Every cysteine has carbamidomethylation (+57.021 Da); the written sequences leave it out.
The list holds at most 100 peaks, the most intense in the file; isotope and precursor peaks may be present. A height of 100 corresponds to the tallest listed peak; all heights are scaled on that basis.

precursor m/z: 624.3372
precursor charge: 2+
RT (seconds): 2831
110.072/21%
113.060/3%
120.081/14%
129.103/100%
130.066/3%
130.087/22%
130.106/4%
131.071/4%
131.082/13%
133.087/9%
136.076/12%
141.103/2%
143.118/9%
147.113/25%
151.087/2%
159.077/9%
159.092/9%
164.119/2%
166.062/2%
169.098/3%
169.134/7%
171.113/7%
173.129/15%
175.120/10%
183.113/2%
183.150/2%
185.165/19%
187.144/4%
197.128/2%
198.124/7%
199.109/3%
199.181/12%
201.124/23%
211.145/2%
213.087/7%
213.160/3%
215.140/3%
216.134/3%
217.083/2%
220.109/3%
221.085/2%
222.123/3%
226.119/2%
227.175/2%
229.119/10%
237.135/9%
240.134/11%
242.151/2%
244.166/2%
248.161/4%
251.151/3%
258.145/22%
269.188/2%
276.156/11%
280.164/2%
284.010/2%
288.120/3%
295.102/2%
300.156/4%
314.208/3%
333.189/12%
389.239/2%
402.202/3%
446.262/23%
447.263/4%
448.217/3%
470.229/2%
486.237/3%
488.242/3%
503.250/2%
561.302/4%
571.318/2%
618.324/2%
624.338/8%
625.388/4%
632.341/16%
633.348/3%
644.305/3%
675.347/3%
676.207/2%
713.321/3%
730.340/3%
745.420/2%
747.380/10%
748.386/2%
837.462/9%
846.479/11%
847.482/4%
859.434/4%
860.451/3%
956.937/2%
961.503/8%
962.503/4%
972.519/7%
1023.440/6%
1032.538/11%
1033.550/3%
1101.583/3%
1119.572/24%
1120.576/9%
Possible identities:
#1 KSADTLWGIQ[Deamidated]K [very strong]
PTMs: deamidation on Q10; Theoretical neutral mass: 1246.6558 Da; Precursor mass error: +3.3 ppm; Matched intensity: 49%; Protein's organism: Homo sapiens; Order not shown by the fragments: none
Fragment matches: 147.113: y1, 276.156: y2, 389.239: y3, 446.262: y4, 632.341: y5, 745.420: y6, 846.479: y7, 961.503: y8, 1032.538: y9, 1119.572: y10, 216.134: b2, 402.202: b4, 503.250: b5, 859.434: b8, 972.519: b9, 129.103: y1-H2O, 130.087: y1-NH3, 258.145: y2-H2O, 198.124: b2-H2O, 199.109: b2-NH3, 300.156: b6-NH3++, 624.338: prec++, 288.120: int. ADT, 486.237: int. WGIQ[Deamidated], 159.092: imm W, 130.106: y1-H2O iso1, 447.263: y4 iso1, 633.348: y5 iso1, 847.482: y7 iso1, 962.503: y8 iso1, 1033.550: y9 iso1, 1120.576: y10 iso1

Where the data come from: The analysed material came from Homo sapiens. Proteins were subjected to digestion with trypsin. Acquired with HCD fragmentation.